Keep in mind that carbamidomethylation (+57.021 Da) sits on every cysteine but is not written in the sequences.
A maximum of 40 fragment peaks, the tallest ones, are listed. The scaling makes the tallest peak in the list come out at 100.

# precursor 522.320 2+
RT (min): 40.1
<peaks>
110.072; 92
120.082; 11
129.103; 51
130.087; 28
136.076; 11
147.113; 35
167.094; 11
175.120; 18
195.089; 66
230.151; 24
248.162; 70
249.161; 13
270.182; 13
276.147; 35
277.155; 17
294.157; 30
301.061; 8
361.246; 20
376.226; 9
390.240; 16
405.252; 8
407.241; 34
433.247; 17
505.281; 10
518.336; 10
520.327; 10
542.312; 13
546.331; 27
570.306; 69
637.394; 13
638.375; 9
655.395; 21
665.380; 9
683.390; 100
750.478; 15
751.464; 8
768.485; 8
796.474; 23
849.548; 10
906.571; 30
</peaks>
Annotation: y1 +K 147.11 | y2 +T 248.16 | y3 +I 361.25 | y5 +YL 637.39 | y6 +I 750.48 | y7 +V 849.55 | y8 +G 906.57 | b2 +HG 195.09 | b3 +V 294.16 | b4 +I 407.24 | b5 +Y 570.31 | b6 +L 683.39 | b7 +I 796.47 | y1-18 129.10 | y1-17 130.09 | y2-18 230.15 | b3-18 276.15 | b6-18 665.38 | a2 167.09 | a5 542.31 | a6 655.40 | internal IY-28 249.16 | internal GVI 270.18 | internal IY 277.16 | internal VIY 376.23 | internal IYL 390.24 | internal GVIY 433.25 | immonium H 110.07 | immonium Y 136.08
Rank 1: HGVIYLITK, firm
PTMs: none
Formula: C50H82N12O12
Calculated monoisotopic mass: 1042.6175 Da
Bond coverage: 8 of 8
Organism: Homo sapiens
Observed mass: 1042.625 Da
Residues whose order the peaks leave open: none

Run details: In terms of species, the sample is from Homo sapiens. Digested with trypsin. Fragmentation method: HCD.